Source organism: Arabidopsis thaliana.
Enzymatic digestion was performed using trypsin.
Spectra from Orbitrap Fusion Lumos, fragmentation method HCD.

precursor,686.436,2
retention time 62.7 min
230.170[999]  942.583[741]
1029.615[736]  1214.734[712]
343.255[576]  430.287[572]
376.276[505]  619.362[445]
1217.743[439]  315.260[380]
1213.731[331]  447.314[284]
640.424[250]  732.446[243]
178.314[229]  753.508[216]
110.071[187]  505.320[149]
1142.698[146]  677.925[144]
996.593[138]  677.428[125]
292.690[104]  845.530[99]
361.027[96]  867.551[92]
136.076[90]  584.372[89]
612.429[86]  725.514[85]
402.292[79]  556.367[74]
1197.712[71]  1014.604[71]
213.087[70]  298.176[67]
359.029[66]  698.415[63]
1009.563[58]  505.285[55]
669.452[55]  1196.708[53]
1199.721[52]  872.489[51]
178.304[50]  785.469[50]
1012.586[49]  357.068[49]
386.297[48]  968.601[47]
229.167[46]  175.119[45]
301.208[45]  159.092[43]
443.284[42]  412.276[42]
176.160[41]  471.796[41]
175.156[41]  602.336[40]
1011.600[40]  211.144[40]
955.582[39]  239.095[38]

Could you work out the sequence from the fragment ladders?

With m/z 686.436 and charge 2+, the precursor has a neutral mass of 1370.857 Da.

The y-ion series, read from the C-terminus, with a start of 19.018 (water plus a proton):
y1 376.276: +357.258 = K(+229.16)
y2 505.320: +129.044 = E
y3 619.362: +114.042 = N
y4 732.446: +113.084 = L/I
y5 845.530: +113.084 = L/I
y6 942.583: +97.053 = P
y7 1029.615: +87.032 = S
Last y ion to whole peptide (MH+): 342.25 = L/I with the terminal +229.16

b series from the N-terminal end, starting value H+ (1.007):
b1 343.255: +342.248 = L/I with the terminal +229.16
b2 430.287: +87.032 = S
b4 640.424: +210.137 = possibly L/I + P (order not shown)
b5 753.508: +113.084 = L/I
b6 867.551: +114.043 = N
b7 996.593: +129.042 = E
Step from the final b ion to the whole peptide (MH+ - H2O): 357.26 = K(+229.16)

The matched peptide is (+229.16)-ISPLINEK(+229.16), calculated mass 1370.854 Da. These steps cannot tell L from I.

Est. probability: 0.99
Annotation:
230.170: cleaved tag
942.583: y6
1029.615: y7
343.255: b1
430.287: b2
376.276: y1
619.362: y3
315.260: a1
640.424: b4
732.446: y4
753.508: b5
505.320: y2
677.925: prec-NH3++
996.593: b7
677.428: prec-H2O++
845.530: y5
867.551: b6
612.429: a4
725.514: a5
402.292: a2
298.176: internal SPL
1012.586: y7-NH3
968.601: a7
412.276: b2-H2O
471.796: y6++
602.336: y3-NH3
1011.600: y7-H2O
211.144: internal PL